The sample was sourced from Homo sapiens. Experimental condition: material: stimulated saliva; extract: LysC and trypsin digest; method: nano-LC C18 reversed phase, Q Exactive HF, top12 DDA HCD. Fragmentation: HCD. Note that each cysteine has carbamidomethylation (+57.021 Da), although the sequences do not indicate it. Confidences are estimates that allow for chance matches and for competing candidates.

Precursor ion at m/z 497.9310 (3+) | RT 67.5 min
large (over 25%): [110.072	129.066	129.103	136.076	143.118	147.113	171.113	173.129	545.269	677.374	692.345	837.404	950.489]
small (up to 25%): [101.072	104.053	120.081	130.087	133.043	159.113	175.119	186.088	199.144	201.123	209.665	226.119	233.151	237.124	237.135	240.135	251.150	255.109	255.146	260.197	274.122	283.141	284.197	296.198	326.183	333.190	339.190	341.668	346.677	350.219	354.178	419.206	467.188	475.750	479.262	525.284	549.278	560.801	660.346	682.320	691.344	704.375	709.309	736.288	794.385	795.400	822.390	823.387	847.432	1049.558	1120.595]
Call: AGGSVAVLCPYNRK 0.99
Molecular formula: C64H106N20O19S
Calculated monoisotopic mass: 1490.7664 Da
Precursor mass error: +3.2 ppm
Explained intensity: 54%
Backbone bonds with an ion: 8 of 13
Measured neutral mass: 1490.771 Da
Residues whose order the peaks leave open: A1-G2, S4-V5, P10-R13
Labelled peaks: 147.113 y1 | 677.374 y5 | 339.190 y5(2+) | 837.404 y6 | 419.206 y6(2+) | 950.489 y7 | 475.750 y7(2+) | 1049.558 y8 | 525.284 y8(2+) | 1120.595 y9 | 560.801 y9(2+) | 129.066 b2 | 186.088 b3 | 129.103 y1-H2O | 130.087 y1-NH3 | 660.346 y5-NH3 | 255.109 b4-H2O | 354.178 b5-H2O | 101.072 a2 | 143.118 internal-VA-CO | 171.113 internal-VA | 274.122 internal-LC | 284.197 internal-AVL | 133.043 C(cam) immonium | 136.076 Y immonium